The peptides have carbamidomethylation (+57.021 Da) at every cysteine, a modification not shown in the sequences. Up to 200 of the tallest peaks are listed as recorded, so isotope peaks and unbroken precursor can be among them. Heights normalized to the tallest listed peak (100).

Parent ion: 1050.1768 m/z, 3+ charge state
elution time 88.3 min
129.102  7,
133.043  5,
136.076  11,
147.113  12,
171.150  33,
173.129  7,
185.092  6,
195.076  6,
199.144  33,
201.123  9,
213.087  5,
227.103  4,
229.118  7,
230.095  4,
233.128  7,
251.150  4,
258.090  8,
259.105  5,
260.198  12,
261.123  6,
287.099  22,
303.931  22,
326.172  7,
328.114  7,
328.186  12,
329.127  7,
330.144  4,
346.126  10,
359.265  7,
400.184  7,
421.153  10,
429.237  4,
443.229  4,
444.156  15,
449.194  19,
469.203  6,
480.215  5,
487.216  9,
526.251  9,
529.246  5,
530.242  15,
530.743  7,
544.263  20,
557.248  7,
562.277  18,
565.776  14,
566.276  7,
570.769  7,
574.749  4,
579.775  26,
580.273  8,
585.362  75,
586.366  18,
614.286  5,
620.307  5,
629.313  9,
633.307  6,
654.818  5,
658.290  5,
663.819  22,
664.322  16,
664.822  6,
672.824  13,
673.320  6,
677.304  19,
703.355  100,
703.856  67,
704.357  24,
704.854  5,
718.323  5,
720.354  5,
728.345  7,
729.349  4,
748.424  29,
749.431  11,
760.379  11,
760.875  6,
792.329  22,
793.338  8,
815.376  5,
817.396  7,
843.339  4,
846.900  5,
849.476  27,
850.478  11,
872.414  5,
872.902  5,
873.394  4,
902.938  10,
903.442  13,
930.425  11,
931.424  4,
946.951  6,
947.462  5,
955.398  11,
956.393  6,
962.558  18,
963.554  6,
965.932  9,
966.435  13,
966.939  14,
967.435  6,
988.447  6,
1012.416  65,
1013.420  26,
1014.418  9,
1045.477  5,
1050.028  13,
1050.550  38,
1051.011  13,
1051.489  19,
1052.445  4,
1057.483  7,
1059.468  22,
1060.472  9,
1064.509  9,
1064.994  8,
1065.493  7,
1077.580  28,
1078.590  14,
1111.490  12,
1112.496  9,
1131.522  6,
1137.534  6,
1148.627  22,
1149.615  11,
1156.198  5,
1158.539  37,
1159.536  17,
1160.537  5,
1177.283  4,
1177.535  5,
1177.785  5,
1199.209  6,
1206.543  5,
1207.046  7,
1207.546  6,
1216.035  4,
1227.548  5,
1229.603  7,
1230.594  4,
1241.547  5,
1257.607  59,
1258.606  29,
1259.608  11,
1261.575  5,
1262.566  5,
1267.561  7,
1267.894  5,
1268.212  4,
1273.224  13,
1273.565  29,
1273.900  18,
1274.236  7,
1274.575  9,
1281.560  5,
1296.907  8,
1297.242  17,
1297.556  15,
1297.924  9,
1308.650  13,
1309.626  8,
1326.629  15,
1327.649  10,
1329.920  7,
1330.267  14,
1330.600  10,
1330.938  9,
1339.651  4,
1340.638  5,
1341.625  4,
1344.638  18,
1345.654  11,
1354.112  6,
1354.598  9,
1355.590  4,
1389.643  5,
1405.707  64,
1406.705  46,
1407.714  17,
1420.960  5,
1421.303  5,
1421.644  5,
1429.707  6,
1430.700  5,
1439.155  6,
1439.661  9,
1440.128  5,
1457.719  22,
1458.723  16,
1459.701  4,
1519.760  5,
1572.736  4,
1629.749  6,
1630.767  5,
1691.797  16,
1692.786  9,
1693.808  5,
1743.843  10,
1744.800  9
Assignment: ASGSGLREGDEVVSIN(+0.98)GNPCADLTYPEVIK - fairly confident, 90% / ASGSGLREGDEVVSINGN(+0.98)PCADLTYPEVIK - doubtful, 5%
Formula: C133H214N36O50S; Intensity explained: 55%; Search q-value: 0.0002; Protein: Synaptopodin-2 (Synpo2, Q91YE8); Position in protein: 42-71; Neutral mass: 3147.509 Da
Peak annotations, taking the likeliest candidate: {"147.11": "y1", "260.20": "y2", "359.27": "y3", "585.36": "y5", "748.42": "y6", "849.48": "y7", "962.56": "y8", "1077.58": "y9", "1148.63": "y10", "1308.65": "y11", "1405.71": "y12", "703.36": "y12++", "1519.76": "y13", "760.38": "y13++", "1691.80": "y15", "902.94": "y16++", "930.43": "b10", "1059.47": "b11", "530.24": "b11++", "1158.54": "b12", "579.78": "b12++", "1257.61": "b13", "629.31": "b13++", "1344.64": "b14", "672.82": "b14++", "1457.72": "b15", "1572.74": "b16", "872.41": "b18++", "129.10": "y1-H2O", "570.77": "b12-H2O++", "620.31": "b13-H2O++", "1326.63": "b14-H2O", "663.82": "b14-H2O++", "720.35": "b15-H2O++", "171.15": "VV-CO internal", "173.13": "SI-CO internal", "199.14": "VV internal", "201.12": "SI internal", "227.10": "PE internal", "229.12": "EV internal", "230.10": "PC-CO internal", "233.13": "YP-CO internal", "258.09": "PC internal", "261.12": "YP internal", "287.10": "N(+0.98)GN internal", "326.17": "PEV internal", "328.19": "EVV internal", "329.13": "PCA internal", "400.18": "IN(+0.98)GN internal", "444.16": "PCAD internal", "658.29": "PCADLT internal", "133.04": "Imm-C(cam)", "136.08": "Imm-Y", "530.74": "b11++ iso1", "580.27": "b12++ iso1", "586.37": "y5 iso1", "664.32": "b14-H2O++ iso1", "664.82": "b14-H2O++ iso2", "673.32": "b14++ iso1", "703.86": "y12++ iso1", "704.36": "y12++ iso2", "704.85": "y12++ iso3", "749.43": "y6 iso1", "760.88": "y13++ iso1", "850.48": "y7 iso1", "903.44": "y16++ iso1", "931.42": "b10 iso1", "963.55": "y8 iso1", "1060.47": "b11 iso1", "1078.59": "y9 iso1", "1159.54": "b12 iso1", "1160.54": "b12 iso2", "1258.61": "b13 iso1", "1259.61": "b13 iso2", "1406.71": "y12 iso1", "1407.71": "y12 iso2", "1458.72": "b15 iso1"}

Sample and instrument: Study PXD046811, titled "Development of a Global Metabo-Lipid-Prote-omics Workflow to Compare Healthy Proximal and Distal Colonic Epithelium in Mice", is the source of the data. Taxon: Mus musculus. Experimental condition: genotype: wild type; health: healthy. The proteins were cleaved with trypsin. Acquired on Q Exactive HF-X with HCD.